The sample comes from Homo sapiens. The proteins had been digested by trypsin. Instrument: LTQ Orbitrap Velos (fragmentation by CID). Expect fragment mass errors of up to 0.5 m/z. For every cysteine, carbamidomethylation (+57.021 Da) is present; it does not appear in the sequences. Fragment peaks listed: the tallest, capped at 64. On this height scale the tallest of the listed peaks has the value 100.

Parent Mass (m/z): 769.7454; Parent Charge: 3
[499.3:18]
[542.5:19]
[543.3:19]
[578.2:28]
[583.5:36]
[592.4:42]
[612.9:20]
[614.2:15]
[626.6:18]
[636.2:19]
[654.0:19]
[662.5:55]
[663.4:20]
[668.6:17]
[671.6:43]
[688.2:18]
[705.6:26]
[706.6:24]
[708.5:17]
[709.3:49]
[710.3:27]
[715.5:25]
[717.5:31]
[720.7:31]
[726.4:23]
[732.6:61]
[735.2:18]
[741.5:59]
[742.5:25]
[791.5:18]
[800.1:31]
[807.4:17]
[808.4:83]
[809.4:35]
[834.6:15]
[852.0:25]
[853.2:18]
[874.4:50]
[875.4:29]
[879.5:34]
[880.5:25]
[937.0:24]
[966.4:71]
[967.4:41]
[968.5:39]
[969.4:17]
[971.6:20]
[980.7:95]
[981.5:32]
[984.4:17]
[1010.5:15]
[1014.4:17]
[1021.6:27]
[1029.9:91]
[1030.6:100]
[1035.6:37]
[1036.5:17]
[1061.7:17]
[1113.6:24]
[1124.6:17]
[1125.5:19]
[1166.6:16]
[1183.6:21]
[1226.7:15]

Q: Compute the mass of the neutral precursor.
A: 2306.214 Da, obtained as 3 × (m/z − 1.00728).

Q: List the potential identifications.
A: SVDNR[Label:13C(6)]PQAPLVSASAVNEEVSK[Label:2H(4)] (0.99)

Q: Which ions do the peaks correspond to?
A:
b5 578.2
b11++ 592.4
b13++ 671.6
y6 709.3
y6 isotope 710.3
y14++ 717.5
b15-H2O++ 741.5
b16++ 800.1
y7 808.4
y7 isotope 809.4
b8 874.4
b8 isotope 875.4
y8 879.5
y9 966.4
y9 isotope 967.4
b20++ 1035.6
y11 1124.6
b11 1183.6